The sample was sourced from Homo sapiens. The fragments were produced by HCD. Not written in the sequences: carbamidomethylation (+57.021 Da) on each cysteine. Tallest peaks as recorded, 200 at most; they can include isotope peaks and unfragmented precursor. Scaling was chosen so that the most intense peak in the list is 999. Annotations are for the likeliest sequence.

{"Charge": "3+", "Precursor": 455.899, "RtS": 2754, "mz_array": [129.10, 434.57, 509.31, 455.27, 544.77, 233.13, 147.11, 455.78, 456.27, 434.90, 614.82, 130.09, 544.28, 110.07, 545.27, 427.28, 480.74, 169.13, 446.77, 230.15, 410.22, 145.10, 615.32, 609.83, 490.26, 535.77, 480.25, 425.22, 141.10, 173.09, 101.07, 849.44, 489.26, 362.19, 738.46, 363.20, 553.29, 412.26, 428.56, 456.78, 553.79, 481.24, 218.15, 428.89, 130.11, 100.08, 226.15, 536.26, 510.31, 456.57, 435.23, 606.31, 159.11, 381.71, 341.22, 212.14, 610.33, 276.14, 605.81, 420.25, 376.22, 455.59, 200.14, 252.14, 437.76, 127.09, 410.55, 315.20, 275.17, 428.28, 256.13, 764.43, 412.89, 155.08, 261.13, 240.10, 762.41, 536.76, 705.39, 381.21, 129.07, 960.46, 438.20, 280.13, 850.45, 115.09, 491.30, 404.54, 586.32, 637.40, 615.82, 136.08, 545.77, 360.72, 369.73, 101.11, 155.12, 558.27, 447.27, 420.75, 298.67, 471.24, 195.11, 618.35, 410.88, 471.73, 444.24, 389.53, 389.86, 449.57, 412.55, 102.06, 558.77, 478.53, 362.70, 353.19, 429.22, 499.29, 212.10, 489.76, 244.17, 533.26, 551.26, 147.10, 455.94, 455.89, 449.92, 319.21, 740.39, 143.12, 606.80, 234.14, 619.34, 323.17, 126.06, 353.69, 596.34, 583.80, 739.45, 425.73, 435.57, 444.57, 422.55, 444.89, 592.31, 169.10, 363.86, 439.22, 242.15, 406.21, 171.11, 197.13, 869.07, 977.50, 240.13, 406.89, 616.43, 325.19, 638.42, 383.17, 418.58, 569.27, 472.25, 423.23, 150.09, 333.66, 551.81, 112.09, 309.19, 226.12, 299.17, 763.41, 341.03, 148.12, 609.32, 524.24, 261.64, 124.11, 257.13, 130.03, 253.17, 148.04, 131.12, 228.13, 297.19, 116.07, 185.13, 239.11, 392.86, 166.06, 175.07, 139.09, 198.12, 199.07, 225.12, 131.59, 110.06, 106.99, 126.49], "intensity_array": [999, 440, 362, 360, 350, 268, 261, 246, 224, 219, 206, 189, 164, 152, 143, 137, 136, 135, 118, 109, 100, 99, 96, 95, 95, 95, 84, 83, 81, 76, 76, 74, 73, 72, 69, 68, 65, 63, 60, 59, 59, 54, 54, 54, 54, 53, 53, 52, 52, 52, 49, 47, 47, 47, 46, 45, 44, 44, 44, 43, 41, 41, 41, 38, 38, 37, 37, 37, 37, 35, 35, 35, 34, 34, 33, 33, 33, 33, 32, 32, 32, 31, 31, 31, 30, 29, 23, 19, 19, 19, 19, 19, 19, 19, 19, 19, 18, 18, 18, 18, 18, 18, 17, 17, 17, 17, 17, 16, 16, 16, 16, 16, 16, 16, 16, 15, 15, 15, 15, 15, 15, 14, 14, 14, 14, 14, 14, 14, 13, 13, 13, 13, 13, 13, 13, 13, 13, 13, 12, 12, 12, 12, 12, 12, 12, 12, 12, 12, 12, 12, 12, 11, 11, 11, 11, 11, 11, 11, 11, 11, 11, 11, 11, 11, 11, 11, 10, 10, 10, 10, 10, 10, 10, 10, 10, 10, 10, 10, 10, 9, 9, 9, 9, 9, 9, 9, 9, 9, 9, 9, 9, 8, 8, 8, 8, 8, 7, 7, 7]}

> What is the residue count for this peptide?
13 residues long.

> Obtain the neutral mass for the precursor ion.
Mass (neutral) 1364.675 Da, computed as (m/z − 1.00728) × 3.

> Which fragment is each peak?
147.11: y1+
218.15: y2+
275.17: y3+
376.22: y4+
490.26: y5+
618.35: y6+
705.39: y7+
353.19: y7++
762.41: y8+
381.71: y8++
849.44: y9+
425.22: y9++
977.50: y10+
489.26: y10++
553.29: y11++
609.83: y12++
406.89: y12+++
261.13: b2+
129.10: y1-H2O+
130.09: y1-NH3+
200.14: y2-H2O+
960.46: y10-NH3+
480.25: y10-H2O++
480.74: y10-NH3++
544.28: y11-H2O++
544.77: y11-NH3++
197.13: b2-CH4SO+
325.19: b3-CH4SO+
233.13: a2+
434.57: precursor-CH4SO+++
101.07: immonium Q
101.11: immonium K
130.11: y1-H2O+ iso1
148.12: y1+ iso1
234.14: a2+ iso1
353.69: y7++ iso1
434.90: precursor-CH4SO+++ iso1
435.23: precursor-CH4SO+++ iso2
435.57: precursor-CH4SO+++ iso3
481.24: y10-NH3++ iso1
489.76: y10++ iso1
545.27: y11-NH3++ iso1
545.77: y11-NH3++ iso2
553.79: y11++ iso1
850.45: y9+ iso1

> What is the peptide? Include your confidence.
1. M[+15.9949]LQQSGSKNTGAK, 0.99